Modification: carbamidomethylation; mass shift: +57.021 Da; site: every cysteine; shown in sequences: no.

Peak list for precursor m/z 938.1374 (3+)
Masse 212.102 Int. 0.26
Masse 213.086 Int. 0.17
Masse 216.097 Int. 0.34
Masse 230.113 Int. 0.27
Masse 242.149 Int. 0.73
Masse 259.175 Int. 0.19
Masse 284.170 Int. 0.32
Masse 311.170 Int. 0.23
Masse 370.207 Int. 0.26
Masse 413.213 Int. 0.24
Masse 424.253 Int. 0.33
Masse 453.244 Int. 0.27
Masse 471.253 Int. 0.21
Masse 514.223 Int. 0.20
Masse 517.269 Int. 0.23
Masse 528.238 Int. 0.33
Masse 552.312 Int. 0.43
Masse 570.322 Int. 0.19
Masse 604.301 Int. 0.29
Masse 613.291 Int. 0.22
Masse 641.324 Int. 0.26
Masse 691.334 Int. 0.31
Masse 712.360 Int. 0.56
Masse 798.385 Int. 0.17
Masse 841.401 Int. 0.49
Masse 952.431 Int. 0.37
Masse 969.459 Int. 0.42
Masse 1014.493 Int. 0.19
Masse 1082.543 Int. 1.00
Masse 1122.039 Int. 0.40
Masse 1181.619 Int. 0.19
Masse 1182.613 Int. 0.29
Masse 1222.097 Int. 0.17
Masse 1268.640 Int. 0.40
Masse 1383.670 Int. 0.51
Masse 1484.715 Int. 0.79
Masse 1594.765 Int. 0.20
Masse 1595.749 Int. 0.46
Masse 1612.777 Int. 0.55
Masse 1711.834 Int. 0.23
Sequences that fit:
1) AGLQTVSQTNTVQTDSVLQEALDEHK | 0.99
Mass error: +0.6 ppm | Explained intensity: 84% | Backbone bonds with an ion: 19 of 25 | Precursor neutral mass: 2811.390 Da
What each peak is: 212.102 (int(QT-H2O)), 216.097 (int(SQ)), 230.113 (int(QT)), 242.149 (b3), 284.170 (y2), 370.207 (b4), 413.213 (y3), 453.244 (b5-H2O), 471.253 (b5), 528.238 (y4), 552.312 (b6-H2O), 570.322 (b6), 641.324 (y5), 712.360 (y6), 798.385 (y14-NH3++), 841.401 (y7), 952.431 (y8-NH3), 969.459 (y8), 1014.493 (y18++), 1082.543 (y9), 1122.039 (y20++), 1181.619 (y10), 1182.613 (b12-H2O), 1222.097 (y22++), 1268.640 (y11), 1383.670 (y12), 1484.715 (y13), 1594.765 (y14-H2O), 1595.749 (y14-NH3), 1612.777 (y14), 1711.834 (y15)

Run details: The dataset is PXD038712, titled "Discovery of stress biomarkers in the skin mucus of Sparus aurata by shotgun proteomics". Derived from Sparus aurata. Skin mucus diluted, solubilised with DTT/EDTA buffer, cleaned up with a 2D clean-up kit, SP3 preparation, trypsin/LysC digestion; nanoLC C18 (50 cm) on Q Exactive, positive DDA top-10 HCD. Recorded for this sample: material: skin mucus; treatment: hypoxia. Protease used: trypsin. MS instrument: Q Exactive.